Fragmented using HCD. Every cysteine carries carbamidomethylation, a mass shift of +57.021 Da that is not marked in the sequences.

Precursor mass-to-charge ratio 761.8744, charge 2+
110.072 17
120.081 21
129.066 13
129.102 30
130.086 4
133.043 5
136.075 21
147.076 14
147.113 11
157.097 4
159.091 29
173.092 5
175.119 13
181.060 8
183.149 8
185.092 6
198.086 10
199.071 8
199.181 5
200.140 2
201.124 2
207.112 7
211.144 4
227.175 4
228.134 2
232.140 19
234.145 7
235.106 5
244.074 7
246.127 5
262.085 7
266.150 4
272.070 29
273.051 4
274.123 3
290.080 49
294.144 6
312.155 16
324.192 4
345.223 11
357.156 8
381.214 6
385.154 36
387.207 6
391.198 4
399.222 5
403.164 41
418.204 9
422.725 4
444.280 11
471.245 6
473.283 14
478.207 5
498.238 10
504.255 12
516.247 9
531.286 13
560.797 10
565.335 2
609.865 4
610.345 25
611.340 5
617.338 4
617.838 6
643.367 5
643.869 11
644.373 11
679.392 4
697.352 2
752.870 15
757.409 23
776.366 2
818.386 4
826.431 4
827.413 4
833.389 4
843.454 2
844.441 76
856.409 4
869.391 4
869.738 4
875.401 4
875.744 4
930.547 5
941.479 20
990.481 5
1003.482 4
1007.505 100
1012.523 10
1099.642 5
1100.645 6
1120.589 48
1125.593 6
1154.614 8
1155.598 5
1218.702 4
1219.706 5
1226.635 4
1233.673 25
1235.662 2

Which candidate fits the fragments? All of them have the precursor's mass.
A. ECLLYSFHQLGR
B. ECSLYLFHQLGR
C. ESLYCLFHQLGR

Option A: ECLLYSFHQLGR. b and y ions with a match: 18 for A, 10 for B and 7 for C.

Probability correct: 99%
Annotated peaks: 1007.505 y8; 844.441 y7; 290.080 b2; 1120.589 y9; 403.164 b3; 385.154 b3-H2O; 272.070 b2-H2O; 1233.673 y10; 610.345 y5; 757.409 y6; 120.081 imm(F); 136.075 imm(Y); 232.140 y2; 110.072 imm(H); 752.870 precursor-H2O++; 473.283 y4; 175.119 y1; 504.255 y8++; 345.223 y3; 498.238 b4-H2O; 560.797 y9++; 516.247 b4; 207.112 int. SF-CO; 262.085 a2; 387.207 int. CLL; 246.127 int. CL-CO; 990.481 y8-NH3; 133.043 imm(C(cam)); 199.181 int. LL-CO; 235.106 int. SF; 827.413 y7-NH3; 227.175 int. LL; 617.338 y10++; 826.431 y7-H2O; 422.725 y7++; 274.123 int. CL; 697.352 y11++